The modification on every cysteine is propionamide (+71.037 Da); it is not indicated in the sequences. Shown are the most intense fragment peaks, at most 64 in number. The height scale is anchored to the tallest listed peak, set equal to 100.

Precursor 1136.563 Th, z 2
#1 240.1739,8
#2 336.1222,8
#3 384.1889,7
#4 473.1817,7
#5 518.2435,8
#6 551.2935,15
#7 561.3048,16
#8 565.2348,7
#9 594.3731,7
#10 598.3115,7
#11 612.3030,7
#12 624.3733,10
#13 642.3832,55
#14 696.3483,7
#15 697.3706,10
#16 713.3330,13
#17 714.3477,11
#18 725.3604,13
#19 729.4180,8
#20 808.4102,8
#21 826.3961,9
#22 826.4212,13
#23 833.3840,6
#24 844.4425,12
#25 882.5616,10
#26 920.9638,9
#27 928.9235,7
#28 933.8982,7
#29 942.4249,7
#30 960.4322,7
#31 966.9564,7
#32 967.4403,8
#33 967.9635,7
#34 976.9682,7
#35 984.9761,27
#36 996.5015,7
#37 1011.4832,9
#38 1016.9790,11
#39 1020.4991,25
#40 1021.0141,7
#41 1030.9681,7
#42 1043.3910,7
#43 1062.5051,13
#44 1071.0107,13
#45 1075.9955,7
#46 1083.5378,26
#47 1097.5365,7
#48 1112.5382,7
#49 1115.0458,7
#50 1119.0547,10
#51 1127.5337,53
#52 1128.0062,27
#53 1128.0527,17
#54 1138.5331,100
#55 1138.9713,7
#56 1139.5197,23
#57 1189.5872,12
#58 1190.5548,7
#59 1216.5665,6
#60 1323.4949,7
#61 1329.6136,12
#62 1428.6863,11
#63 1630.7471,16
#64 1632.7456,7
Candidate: HLSNVSSTGSIDMVDSPQLATL
Confidence: 99%
Could also be: none close
Formula: C95H158N26O36S
Calculated monoisotopic mass: 2271.1053 Da
Observed mass: 2271.111 Da
Peptide ends: one end was not made by the enzyme
Annotated peaks:
642.3832 y6
729.4180 y7
844.4425 y8
1189.5872 y11
551.2935 b5
725.3604 b7
826.3961 b8
1083.5378 b11
1329.6136 b13
1428.6863 b14
1630.7471 b16
984.9761 b19(2+)
1020.4991 b20(2+)
1071.0107 b21(2+)
624.3733 y6-H2O
826.4212 y8-H2O
808.4102 b8-H2O
1011.4832 b20-H2O(2+)
1062.5051 b21-NH3(2+)
1128.0527 precursor-NH3(2+)

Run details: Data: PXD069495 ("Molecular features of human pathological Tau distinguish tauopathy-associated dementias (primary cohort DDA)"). Sampled organism(s): Homo sapiens. Experimental condition: material: cerebral cortex; clinical group: chronic traumatic encephalopathy; extract: sarkosyl-insoluble fraction. Proteolytic enzyme: trypsin. Analysis was carried out on timsTOF Pro.